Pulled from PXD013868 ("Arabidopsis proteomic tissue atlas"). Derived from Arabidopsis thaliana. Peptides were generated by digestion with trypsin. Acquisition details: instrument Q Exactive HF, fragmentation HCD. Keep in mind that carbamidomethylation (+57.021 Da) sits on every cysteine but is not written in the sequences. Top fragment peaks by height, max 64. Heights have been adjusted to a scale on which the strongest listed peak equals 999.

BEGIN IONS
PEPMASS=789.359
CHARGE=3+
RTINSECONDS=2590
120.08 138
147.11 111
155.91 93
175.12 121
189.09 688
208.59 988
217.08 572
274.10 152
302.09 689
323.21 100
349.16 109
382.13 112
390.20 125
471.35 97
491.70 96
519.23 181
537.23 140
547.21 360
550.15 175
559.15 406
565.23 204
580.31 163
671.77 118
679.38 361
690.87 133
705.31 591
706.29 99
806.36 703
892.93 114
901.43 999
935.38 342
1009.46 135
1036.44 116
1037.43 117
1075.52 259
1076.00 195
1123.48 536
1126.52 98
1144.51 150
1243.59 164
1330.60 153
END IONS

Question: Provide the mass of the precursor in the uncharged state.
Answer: Result 2365.055 Da; calc: (m/z − 1.00728) × 3.

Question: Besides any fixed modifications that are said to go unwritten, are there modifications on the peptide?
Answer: The answer is no.

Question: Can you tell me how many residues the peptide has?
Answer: 22 amino acid residues.

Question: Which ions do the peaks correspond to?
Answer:
- 147.11: y1 +K
- 390.20: y3 +NE
- 519.23: y4 +E
- 705.31: y6 +GE
- 806.36: y7 +T
- 935.38: y8 +E
- 1036.44: y9 +T
- 1123.48: y10 +S
- 901.43: y16^2+
- 1075.52: y20^2+
- 217.08: b2 +SE
- 274.10: b3 +G
- 565.23: b6 +SGF
- 1144.51: b11
- 1243.59: b12 +V
- 892.93: y16-NH3^2+
- 547.21: b6-H2O
- 1126.52: b11-H2O
- 1037.43: b20-NH3^2+
- 189.09: a2
- 323.21: int(PPK)
- 580.31: int(PPKQE)
- 679.38: int(PPKQEV)
- 120.08: imm F

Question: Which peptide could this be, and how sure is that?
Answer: SEGSGFPPKQEVSTETGEENEK, 99%

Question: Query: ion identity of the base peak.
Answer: Ion y16^2+ is the peak at m/z 901.43: the last 16 residues (PPKQEVSTETGEENEK), charge 2+.

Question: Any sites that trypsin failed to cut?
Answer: Yes, 1; the enzyme did not cut after K9.

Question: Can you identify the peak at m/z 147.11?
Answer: The annotation at m/z 147.11 is y1, which stands for the last residue (K), charge 1+.

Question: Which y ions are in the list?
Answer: y1, y3, y4, y6, y7, y8, y9, y10, y16 and y20.